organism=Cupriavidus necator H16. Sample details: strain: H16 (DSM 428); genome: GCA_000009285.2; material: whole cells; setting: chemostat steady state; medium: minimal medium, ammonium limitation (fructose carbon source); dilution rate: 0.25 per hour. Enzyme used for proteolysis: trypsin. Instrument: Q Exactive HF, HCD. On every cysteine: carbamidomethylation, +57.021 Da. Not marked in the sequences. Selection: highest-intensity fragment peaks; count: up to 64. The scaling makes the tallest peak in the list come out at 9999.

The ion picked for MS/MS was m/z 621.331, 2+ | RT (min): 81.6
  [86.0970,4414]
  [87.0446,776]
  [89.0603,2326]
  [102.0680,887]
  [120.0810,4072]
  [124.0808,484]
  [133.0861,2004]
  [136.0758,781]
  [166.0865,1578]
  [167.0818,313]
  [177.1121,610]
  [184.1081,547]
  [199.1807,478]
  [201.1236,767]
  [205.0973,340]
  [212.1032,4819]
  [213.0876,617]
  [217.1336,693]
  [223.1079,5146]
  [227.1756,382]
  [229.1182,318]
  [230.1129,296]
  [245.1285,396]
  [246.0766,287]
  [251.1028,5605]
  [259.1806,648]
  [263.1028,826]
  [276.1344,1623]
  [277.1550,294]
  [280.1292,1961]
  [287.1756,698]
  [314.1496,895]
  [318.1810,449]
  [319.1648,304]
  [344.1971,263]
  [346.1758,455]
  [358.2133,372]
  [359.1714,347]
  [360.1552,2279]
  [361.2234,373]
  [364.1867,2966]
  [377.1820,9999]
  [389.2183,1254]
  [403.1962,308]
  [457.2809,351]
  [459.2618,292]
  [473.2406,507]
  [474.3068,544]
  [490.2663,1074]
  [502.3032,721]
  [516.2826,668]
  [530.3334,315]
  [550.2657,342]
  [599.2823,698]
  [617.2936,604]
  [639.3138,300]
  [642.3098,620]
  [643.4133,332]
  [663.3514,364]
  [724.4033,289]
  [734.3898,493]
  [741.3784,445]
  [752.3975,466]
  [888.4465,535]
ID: SYLLGFALPNF (very high, 99%)
Modifications: none
Theoretical neutral mass: 1240.6492 Da
Precursor neutral mass: 1240.647 Da
Termini: one end was not made by the enzyme
Residues the ladder does not order: S1-Y2, L4-A7
Ion assignments:
377.18 y3
251.10 b2
223.11 a2
212.10 internal PN
86.10 imm(L/I)
120.08 imm(F)
364.19 b3
360.16 y3-NH3
280.13 y2
276.13 internal GFA
166.09 y1
389.22 internal LGFA
490.27 y4
263.10 y2-NH3
136.08 imm(Y)
516.28 b5-H2O
184.11 internal PN-CO
473.24 y4-NH3
734.39 b7-H2O
199.18 internal LL-CO
752.40 b7
346.18 b3-H2O
318.18 internal LGF
227.18 internal LL
663.35 b6-H2O
359.17 y3-H2O
205.10 internal GF
277.16 internal YL
459.26 b4-H2O
724.40 a7